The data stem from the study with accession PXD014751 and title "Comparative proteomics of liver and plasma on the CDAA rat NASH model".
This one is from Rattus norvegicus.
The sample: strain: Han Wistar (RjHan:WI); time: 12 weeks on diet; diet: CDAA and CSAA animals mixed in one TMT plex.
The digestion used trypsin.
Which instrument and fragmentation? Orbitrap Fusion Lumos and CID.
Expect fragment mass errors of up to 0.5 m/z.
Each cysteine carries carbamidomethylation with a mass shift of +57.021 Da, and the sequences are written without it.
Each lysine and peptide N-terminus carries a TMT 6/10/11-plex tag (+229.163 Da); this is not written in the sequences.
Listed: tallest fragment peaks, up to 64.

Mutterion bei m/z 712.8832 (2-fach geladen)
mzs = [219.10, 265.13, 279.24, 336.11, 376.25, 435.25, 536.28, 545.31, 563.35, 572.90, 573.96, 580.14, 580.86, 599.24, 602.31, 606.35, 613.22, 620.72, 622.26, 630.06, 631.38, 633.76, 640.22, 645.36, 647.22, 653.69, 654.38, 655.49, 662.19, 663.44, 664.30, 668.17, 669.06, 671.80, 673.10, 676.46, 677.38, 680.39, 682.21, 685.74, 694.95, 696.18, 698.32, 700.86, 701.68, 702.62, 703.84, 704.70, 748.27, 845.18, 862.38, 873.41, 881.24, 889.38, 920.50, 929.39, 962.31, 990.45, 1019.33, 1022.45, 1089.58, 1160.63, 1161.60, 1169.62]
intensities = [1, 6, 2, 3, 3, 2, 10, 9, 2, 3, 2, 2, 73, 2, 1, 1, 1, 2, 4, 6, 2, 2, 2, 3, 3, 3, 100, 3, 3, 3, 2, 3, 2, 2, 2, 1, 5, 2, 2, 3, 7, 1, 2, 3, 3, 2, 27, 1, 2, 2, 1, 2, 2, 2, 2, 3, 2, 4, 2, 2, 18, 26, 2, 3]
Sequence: IGYNPDTVAFV, probability 99%
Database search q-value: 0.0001 | Measured neutral mass: 1423.752 Da | Termini: one end was not made by the enzyme | Order not fixed by the main ion series: I1-Y3, P5-D6, F10-V11
Peak labels: {"265.13": "y2", "336.11": "y3", "435.25": "y4", "536.28": "y5", "545.31": "b3-H2O", "563.35": "b3", "677.38": "b4", "703.84": "parent-H2O++", "748.27": "y7", "990.45": "b7", "1089.58": "b8", "1160.63": "b9", "1161.60": "b9 13C"}